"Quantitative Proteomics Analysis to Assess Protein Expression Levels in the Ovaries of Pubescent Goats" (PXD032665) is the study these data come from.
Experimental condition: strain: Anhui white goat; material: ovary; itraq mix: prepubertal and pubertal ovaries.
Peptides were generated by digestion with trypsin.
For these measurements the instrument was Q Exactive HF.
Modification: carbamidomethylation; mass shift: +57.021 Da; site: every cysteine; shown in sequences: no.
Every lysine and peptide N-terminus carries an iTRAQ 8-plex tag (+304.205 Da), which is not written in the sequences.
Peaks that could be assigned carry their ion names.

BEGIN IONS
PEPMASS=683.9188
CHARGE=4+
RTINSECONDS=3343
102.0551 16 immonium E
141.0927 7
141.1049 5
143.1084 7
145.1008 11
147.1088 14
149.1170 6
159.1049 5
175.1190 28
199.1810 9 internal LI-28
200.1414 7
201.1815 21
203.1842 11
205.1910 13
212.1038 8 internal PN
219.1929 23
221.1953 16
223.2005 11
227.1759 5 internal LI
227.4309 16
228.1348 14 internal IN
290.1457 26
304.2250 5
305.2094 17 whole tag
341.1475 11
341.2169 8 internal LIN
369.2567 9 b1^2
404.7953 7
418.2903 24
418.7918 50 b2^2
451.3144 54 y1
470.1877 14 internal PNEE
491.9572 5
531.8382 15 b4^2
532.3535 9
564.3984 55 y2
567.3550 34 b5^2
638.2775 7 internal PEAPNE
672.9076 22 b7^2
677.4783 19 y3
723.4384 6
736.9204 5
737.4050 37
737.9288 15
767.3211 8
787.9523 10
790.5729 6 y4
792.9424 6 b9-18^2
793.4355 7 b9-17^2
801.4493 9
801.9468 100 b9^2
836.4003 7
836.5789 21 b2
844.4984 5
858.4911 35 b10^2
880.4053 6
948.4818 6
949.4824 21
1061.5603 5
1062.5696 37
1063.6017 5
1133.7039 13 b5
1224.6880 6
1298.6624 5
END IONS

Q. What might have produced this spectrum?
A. KVPEAPNEELINLLLK (almost certain, 99%)

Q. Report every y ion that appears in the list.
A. y1, y2, y3 and y4.

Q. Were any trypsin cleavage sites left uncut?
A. Missed cleavage count: 1; located after K1.